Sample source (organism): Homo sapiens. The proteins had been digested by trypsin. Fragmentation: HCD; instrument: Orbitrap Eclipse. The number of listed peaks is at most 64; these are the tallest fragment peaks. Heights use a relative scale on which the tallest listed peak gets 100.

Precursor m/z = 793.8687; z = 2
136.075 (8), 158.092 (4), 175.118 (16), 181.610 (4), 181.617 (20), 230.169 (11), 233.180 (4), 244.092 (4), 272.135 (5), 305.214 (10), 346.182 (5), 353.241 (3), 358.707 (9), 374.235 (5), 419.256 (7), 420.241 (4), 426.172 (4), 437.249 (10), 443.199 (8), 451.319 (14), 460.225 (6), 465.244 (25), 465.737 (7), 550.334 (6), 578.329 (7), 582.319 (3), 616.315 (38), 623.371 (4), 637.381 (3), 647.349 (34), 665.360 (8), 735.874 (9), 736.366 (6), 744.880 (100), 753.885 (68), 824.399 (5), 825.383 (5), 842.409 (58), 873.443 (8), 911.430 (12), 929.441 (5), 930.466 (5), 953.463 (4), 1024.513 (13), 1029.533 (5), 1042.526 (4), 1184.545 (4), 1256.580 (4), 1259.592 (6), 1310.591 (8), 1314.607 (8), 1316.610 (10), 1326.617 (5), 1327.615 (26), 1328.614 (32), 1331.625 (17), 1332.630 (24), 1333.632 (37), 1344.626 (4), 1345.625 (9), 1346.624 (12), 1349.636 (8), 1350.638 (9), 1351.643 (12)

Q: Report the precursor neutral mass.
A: 1585.723 Da, the result of (m/z minus 1.00728) times 2.

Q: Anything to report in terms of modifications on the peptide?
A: Modified: yes (a TMTpro tag on the N-terminus, carbamidomethylation on C1 and phosphorylation on S3).

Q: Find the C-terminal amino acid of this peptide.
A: It is arginine (R).

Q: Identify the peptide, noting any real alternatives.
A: (tmtpro)-C(cam)IS(ph)PEGVNGNR [0.99]

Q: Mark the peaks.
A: 158.092 y_1-NH3, 175.118 y_1, 272.135 y_2-NH3, 305.214 tag ion, 346.182 y_3, 437.249 a_1, 443.199 y_4-NH3, 460.225 y_4, 465.244 b_1, 550.334 a_2, 578.329 b_2, 616.315 y_6, 647.349 b_3-H3PO4, 744.880 precursor-H3PO4++, 824.399 y_8-H2O, 825.383 y_8-NH3, 842.409 y_8, 873.443 b_5-H3PO4, 911.430 y_9-H3PO4, 930.466 b_6-H3PO4, 1024.513 y_10-H3PO4, 1029.533 b_7-H3PO4

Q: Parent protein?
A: Serine/threonine-protein kinase DCLK2 (DCLK2, Q8N568), residues 373 to 383.

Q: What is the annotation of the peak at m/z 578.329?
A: m/z: 578.329 | Ion: b_2 | Description: the first 2 residues (CI), charge 1+